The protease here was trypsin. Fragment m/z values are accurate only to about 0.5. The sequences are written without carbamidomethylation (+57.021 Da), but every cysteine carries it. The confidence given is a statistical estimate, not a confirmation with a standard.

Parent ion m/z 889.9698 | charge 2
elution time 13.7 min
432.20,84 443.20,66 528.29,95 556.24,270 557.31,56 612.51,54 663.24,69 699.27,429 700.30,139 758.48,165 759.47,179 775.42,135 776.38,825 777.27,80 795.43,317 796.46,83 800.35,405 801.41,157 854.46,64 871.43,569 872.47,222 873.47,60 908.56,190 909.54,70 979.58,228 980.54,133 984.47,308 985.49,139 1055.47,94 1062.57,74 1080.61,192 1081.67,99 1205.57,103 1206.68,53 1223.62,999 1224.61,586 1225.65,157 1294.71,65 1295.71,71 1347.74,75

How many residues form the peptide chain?
Residues: 17.

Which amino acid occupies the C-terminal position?
It is histidine (H).

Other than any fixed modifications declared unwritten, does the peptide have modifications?
None to report.

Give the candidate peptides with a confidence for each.
IIEEAPAAIATPAVFEH
Reliability: 99%

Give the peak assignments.
432.20 [y(3)], 528.29 [a(5) or y(10)^2], 556.24 [b(5)], 557.31 [b(5) iso1], 612.51 [y(12)^2], 699.27 [y(6)], 700.30 [y(6) iso1], 795.43 [b(8)], 796.46 [b(8) iso1], 800.35 [y(7)], 801.41 [y(7) iso1], 871.43 [y(8)], 872.47 [y(8) iso1], 908.56 [b(9)], 909.54 [b(9) iso1], 979.58 [b(10)], 980.54 [b(10) iso1], 984.47 [y(9)], 985.49 [y(9) iso1], 1055.47 [y(10)], 1062.57 [b(11)-H2O], 1080.61 [b(11)], 1081.67 [b(11) iso1], 1205.57 [y(12)-H2O], 1206.68 [y(12)-H2O iso1], 1223.62 [y(12)], 1224.61 [y(12) iso1], 1294.71 [y(13)], 1347.74 [b(14)]